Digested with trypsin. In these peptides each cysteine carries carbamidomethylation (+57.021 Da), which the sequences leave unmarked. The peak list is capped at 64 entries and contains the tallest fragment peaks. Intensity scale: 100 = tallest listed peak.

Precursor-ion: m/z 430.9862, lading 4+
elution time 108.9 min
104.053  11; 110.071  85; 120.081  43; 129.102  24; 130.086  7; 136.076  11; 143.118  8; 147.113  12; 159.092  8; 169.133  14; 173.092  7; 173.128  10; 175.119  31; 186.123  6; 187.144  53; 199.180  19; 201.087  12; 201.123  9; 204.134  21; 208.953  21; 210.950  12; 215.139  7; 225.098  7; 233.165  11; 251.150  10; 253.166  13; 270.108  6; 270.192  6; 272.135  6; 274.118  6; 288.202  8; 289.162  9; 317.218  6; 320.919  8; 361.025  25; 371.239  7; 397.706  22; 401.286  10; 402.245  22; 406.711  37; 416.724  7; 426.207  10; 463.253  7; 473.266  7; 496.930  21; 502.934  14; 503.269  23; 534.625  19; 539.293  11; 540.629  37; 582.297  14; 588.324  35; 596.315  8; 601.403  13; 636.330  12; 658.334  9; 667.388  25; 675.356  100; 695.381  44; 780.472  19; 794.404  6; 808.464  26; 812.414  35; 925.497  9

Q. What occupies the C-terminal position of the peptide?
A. R, arginine.

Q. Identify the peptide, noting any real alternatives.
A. TLRPGDGVIHSWLNR
ID confidence: secure, 99%

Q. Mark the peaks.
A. 110.071 = imm(H) | 159.092 = imm(W) | 175.119 = y1 | 186.123 = b3^2 | 187.144 = a2 | 215.139 = b2 | 225.098 = internal-HS | 251.150 = internal-IH | 270.108 = internal-PGD | 270.192 = internal-LR | 272.135 = y2-NH3 | 274.118 = internal-SW | 289.162 = y2 | 371.239 = b3 | 397.706 = y6-H2O^2 | 402.245 = y3 | 406.711 = y6^2 | 426.207 = internal-RPGD | 463.253 = y7^2 | 502.934 = y13^3 | 503.269 = y13^3 isotope | 540.629 = y14^3 | 588.324 = y4 | 658.334 = y5-NH3 | 675.356 = y5 | 794.404 = y6-H2O | 812.414 = y6 | 925.497 = y7